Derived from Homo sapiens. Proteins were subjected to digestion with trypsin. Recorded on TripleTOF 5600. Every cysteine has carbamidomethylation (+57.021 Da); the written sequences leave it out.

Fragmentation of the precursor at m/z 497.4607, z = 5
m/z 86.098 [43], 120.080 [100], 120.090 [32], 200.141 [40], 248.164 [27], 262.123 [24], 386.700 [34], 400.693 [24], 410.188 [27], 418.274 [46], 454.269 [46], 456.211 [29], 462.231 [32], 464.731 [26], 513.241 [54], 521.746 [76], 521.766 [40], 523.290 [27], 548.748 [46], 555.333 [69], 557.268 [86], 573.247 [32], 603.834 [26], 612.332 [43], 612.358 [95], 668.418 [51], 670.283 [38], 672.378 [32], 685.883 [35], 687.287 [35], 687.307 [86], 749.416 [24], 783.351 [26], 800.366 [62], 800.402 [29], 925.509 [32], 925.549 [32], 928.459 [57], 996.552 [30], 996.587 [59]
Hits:
1. SNAHYNLQNAFNLAEQHLGLTK: 0.99
PTMs: none | Molecular formula: C109H167N33O34 | Precursor error: +12.8 ppm | Bonds covered: 14 of 21 | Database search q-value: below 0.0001 | Organism: Homo sapiens
Ion assignments:
immonium L/I: 86.098
immonium F: 120.080
y2: 248.164
internal FN: 262.123
b7++: 400.693
b4: 410.188
y4: 418.274
b8-NH3++: 456.211
b8++: 464.731
b9-NH3++: 513.241
b9++: 521.746
b10-NH3++: 548.748
y10++: 555.333
b10++: 557.268
b5: 573.247
y11-NH3++: 603.834
y11++: 612.332
y6: 668.418
y12++: 685.883
b6: 687.287
b7-NH3: 783.351
b7: 800.366
y8: 925.509
y9: 996.552